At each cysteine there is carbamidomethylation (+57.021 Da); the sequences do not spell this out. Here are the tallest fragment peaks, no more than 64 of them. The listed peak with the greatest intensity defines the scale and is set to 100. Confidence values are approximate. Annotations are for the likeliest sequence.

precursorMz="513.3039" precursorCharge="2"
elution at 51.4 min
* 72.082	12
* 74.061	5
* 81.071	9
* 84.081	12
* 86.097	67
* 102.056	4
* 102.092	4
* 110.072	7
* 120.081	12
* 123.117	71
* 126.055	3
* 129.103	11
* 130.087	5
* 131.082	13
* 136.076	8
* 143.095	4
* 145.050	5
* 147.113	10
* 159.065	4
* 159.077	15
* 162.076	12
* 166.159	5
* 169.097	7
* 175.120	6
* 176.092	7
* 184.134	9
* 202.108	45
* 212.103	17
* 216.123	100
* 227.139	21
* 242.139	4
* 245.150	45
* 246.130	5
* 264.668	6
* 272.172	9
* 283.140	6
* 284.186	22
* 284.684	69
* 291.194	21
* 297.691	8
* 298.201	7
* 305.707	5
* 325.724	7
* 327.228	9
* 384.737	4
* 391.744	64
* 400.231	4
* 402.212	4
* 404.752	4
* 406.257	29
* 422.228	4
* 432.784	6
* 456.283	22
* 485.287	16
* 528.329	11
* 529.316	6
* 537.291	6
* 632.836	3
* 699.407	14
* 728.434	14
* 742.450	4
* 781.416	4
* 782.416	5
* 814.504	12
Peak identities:
mz,ion
147.113,y1
814.504,y8
456.283,y9(2+)
212.103,b3
129.103,y1-18
130.087,y1-17
72.082,immonium V
74.061,immonium T
84.081,immonium K-17
86.097,immonium L/I
Putative IDs:
  GGPPTVGLSLK: probable
Modified residues: none
Molecular formula: C46H80N12O14
Theoretical neutral mass: 1024.5917 Da
Bond coverage: 3 of 10
Protein: Uncharacterized protein (Esi_0006_0198, D8LQM5)

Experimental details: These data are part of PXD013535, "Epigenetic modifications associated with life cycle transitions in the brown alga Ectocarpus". Sample species: Ectocarpus siliculosus. Experimental condition: strain: Ec32; material: histones from isolated nuclei; extract: acid-extracted histones, SDS-PAGE gel band, protease digest. The enzyme used for digestion was trypsin. Instrument used: Q Exactive HF-X. Fragmentation used: HCD.